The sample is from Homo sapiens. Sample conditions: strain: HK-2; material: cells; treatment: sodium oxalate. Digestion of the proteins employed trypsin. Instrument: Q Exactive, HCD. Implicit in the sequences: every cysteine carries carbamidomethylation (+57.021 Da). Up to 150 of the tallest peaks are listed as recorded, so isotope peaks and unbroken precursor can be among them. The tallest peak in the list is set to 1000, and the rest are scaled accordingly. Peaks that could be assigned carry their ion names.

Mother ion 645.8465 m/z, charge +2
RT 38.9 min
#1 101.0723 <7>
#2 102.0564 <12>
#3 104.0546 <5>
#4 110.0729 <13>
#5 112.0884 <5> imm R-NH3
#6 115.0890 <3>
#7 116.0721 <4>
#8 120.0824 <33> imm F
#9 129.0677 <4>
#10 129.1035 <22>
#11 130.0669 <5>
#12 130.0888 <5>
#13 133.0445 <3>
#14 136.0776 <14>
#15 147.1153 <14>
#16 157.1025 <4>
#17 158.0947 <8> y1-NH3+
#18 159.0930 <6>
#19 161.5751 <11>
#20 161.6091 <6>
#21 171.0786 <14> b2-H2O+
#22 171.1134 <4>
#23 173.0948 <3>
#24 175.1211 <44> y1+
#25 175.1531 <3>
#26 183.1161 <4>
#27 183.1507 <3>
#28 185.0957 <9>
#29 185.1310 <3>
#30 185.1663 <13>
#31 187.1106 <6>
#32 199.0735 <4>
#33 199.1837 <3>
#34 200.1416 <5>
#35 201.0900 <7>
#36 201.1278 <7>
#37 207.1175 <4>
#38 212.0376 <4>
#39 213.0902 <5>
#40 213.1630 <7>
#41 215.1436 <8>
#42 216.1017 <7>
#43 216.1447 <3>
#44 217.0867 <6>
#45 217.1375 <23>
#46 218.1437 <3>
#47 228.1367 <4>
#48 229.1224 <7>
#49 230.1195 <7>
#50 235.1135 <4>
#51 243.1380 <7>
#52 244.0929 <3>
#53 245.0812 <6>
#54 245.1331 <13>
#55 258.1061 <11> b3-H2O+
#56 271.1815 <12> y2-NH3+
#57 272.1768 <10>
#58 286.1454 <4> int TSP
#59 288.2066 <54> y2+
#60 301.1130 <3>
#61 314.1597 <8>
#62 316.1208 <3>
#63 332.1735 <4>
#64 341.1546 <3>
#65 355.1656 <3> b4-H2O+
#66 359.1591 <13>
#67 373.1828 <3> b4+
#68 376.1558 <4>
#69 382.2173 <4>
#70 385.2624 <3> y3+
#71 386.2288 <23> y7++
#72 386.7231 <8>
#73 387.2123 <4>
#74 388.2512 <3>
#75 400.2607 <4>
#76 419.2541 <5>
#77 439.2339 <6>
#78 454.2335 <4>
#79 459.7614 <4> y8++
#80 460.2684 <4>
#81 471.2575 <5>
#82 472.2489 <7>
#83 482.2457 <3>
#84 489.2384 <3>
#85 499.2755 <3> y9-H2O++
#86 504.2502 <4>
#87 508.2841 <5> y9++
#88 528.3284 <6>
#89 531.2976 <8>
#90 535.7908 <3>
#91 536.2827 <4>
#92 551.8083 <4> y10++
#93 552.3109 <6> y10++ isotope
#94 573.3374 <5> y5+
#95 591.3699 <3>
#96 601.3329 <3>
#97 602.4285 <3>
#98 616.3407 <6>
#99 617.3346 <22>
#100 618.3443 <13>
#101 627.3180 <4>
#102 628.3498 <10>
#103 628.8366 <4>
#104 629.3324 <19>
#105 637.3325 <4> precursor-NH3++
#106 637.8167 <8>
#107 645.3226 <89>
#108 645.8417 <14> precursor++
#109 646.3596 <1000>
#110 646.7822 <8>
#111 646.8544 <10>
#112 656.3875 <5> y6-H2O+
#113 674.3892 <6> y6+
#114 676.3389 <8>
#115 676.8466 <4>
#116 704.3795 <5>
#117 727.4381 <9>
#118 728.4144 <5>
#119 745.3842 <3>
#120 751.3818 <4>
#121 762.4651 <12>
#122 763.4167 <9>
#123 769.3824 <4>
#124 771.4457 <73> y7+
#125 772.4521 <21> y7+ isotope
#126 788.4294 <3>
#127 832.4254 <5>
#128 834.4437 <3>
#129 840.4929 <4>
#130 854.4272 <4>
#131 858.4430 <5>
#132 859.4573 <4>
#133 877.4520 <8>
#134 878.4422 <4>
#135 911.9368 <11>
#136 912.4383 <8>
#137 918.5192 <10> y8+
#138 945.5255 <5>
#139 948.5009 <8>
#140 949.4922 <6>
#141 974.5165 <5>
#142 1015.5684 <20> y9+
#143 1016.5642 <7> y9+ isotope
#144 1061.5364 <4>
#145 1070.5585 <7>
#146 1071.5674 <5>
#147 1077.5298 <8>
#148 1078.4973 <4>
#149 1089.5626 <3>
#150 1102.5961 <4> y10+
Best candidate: STSPFPTSTPLR
Chance of being right: 99%
PTMs: none
Monoisotopic mass: 1289.6616 Da
Intensity explained: 18%
Bonds covered: 9 of 11
Taxon: Homo sapiens
Termini: one end was not made by the enzyme
Residues the ladder does not order: S1-T2, S8-T9